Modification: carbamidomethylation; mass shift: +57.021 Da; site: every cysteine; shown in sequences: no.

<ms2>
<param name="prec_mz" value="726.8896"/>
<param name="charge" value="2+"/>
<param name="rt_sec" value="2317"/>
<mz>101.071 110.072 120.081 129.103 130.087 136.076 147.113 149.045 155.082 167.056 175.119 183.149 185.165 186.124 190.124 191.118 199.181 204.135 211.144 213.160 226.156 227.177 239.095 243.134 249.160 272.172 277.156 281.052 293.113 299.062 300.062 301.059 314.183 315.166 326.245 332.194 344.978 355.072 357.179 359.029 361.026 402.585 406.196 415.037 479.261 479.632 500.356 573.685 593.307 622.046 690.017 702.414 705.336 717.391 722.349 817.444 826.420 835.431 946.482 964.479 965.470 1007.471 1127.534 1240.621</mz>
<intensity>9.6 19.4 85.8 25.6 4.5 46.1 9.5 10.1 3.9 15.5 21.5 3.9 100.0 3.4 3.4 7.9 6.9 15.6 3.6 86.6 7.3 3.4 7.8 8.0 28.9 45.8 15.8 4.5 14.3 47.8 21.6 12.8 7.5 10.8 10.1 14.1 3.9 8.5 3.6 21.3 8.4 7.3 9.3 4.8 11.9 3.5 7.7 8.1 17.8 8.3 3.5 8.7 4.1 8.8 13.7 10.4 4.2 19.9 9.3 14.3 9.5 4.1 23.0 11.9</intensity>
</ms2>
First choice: VILYELENFQGK
Probability: 99%
Other candidates: nothing close
Molecular formula: C68H105N15O20
Monoisotopic mass: 1451.7660 Da
Precursor mass error: -1.0 ppm
Explained intensity: 62%
Source protein: Beta-crystallin B3 (CRYBB3, P26998)
Taxon: Homo sapiens
Precursor neutral mass: 1451.765 Da
Order not fixed by the main ion series: V1-I2
What each peak is: y1 +K 147.113, y2 +G 204.135, y3 +Q 332.194, y4 +F 479.261, y5 +N 593.307, y6 +E 722.349, y7 +L 835.431, y8 +E 964.479, y9 +Y 1127.534, y10 +L 1240.621, b2 +VI 213.160, b3 +L 326.245, y1-H2O 129.103, y1-NH3 130.087, y2-H2O 186.124, y3-H2O 314.183, y3-NH3 315.166, a2 185.165, int(IL-CO) 199.181, int(IL) 227.177, int(EL) 243.134, int(LY-CO) 249.160, int(LY) 277.156, int(YE) 293.113, int(LEN) 357.179, int(LYE) 406.196, immonium Q 101.071, immonium F 120.081, immonium Y 136.076

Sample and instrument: Taxonomy: Homo sapiens. Sample conditions: clinical group: pseudoexfoliation glaucoma. Enzyme: trypsin. Acquisition details: instrument Q Exactive, fragmentation HCD.